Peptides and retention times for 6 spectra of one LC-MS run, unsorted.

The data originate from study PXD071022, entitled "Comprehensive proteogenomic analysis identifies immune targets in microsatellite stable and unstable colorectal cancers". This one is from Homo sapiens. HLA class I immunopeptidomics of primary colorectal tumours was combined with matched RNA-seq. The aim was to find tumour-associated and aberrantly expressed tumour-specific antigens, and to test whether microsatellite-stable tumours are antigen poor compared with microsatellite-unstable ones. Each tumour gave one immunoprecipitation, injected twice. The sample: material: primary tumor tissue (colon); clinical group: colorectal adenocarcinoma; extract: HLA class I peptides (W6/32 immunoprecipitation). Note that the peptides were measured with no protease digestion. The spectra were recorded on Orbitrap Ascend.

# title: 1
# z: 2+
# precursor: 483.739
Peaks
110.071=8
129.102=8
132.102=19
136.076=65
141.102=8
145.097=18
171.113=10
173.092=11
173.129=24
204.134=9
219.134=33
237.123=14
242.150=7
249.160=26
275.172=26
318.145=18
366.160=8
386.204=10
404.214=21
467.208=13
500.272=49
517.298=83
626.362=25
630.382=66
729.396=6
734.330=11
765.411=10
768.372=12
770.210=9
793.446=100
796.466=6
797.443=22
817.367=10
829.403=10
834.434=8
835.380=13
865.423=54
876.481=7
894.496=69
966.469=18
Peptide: TPMHPPSSL
Chance of being right: 0.99
Other contenders: nothing close
What each peak is: {"110.07": "H immonium", "132.10": "y1", "171.11": "a2", "219.13": "y2", "366.16": "int PMH", "467.21": "b4", "500.27": "y5", "768.37": "y7", "817.37": "b8-H2O", "835.38": "b8", "865.42": "y8", "966.47": "parent"}
Probable second peptide in the scan: ATYILEAGK, 2+, precursor 483.27. Ions: b2 173.09, y2 204.13, y3 275.17, y4 404.21, y5 517.30, y6 630.38, y7 793.45, y8 894.50
Recorded at 50.6 min

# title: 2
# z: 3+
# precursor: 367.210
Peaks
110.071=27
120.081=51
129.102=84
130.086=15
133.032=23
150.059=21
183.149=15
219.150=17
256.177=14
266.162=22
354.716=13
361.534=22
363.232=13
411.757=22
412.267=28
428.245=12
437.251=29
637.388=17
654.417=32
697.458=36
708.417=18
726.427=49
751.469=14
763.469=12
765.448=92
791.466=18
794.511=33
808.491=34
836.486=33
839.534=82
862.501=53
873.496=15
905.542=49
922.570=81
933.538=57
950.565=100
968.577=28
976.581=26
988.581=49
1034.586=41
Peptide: RVNKRAPQM
Chance of being right: 0.99
Other contenders: nothing close
What each peak is: {"120.08": "b2-NH3²⁺", "150.06": "y1", "256.18": "b2", "354.72": "b6-NH3²⁺", "361.53": "parent-NH3³⁺", "363.23": "b6²⁺", "411.76": "b7²⁺", "637.39": "b5-NH3", "654.42": "b5", "922.57": "a8", "933.54": "b8-NH3", "950.57": "b8"}
Recorded at 13.3 min

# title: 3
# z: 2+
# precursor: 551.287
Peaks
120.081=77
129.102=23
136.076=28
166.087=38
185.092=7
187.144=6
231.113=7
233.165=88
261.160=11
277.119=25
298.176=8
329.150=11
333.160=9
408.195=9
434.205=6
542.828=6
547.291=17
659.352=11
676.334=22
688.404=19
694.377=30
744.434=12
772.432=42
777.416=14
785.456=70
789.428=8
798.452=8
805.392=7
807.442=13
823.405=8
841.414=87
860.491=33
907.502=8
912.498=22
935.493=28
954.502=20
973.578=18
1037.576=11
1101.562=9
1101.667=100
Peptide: FIM(ox)GKTIEF
Chance of being right: 0.99
Other contenders: nothing close
What each peak is: {"120.08": "F immonium", "166.09": "y1", "233.17": "a2", "261.16": "b2", "277.12": "y2-H2O", "333.16": "int M(ox)GK", "408.20": "b3", "434.21": "int M(ox)GKT", "694.38": "y6", "777.42": "y7-CH4SO", "789.43": "b7-H2O", "807.44": "b7", "823.41": "y7-H2O", "841.41": "y7", "954.50": "y8", "1101.56": "parent"}
Probable second peptide in the scan: STNTRVLYF, 2+, precursor 550.79. Ions: y2 329.15, b6 659.35, b7 772.43, y6 798.45, y7 912.50, b8 935.49
Recorded at 78.2 min

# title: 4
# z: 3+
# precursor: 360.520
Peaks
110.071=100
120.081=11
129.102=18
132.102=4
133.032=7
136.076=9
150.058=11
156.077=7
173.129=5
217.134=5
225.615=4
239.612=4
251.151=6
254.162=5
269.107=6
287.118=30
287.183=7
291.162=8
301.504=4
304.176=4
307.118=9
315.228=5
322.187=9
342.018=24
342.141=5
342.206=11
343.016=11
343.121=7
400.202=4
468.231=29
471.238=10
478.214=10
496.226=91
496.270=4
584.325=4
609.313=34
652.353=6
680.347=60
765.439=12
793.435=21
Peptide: RSDHLALHM
Chance of being right: 0.99
Other contenders: nothing close
What each peak is: {"110.07": "H immonium", "150.06": "y1", "239.61": "b4-H2O²⁺", "251.15": "int HL", "269.11": "y2-H2O", "287.12": "y2", "322.19": "int HLA", "342.14": "b3-NH3", "400.20": "y3", "468.23": "a4", "471.24": "y4", "478.21": "b4-H2O", "496.23": "b4", "584.33": "y5", "609.31": "b5", "652.35": "a6", "680.35": "b6", "765.44": "a7", "793.44": "b7"}
Recorded at 43.7 min

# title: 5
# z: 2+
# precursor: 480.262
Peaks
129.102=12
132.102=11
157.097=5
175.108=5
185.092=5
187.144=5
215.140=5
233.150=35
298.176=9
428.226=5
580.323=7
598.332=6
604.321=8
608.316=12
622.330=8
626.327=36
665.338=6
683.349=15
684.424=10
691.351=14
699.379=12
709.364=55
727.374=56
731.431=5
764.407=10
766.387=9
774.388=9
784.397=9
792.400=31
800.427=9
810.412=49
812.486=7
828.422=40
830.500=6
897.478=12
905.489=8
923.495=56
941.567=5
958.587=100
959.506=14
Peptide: SPRSPTTTL
Chance of being right: 0.99
Other contenders: nothing close
What each peak is: {"132.10": "y1", "157.10": "a2", "185.09": "b2", "215.14": "y2-H2O", "233.15": "y2", "428.23": "b4", "598.33": "a6", "608.32": "b6-H2O", "626.33": "b6", "699.38": "a7", "709.36": "b7-H2O", "727.37": "b7", "800.43": "a8", "810.41": "b8-H2O", "828.42": "b8"}
Recorded at 34.3 min

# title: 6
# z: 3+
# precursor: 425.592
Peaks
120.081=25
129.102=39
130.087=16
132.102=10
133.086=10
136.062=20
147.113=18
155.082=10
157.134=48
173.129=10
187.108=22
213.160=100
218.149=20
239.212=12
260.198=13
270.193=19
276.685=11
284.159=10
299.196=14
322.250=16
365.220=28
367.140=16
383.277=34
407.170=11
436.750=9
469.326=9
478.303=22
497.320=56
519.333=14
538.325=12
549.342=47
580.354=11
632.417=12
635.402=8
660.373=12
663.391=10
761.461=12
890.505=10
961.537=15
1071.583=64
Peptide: RLINTQAIFAK
Chance of being right: 0.99
Other contenders: nothing close
What each peak is: {"120.08": "F immonium", "129.10": "y1-H2O", "130.09": "y1-NH3", "147.11": "y1", "218.15": "y2", "270.19": "b2", "365.22": "y3", "383.28": "b3", "469.33": "a4", "478.30": "y4", "497.32": "b4", "549.34": "y5", "580.35": "b5-H2O", "660.37": "y6-NH3"}
Recorded at 69.7 min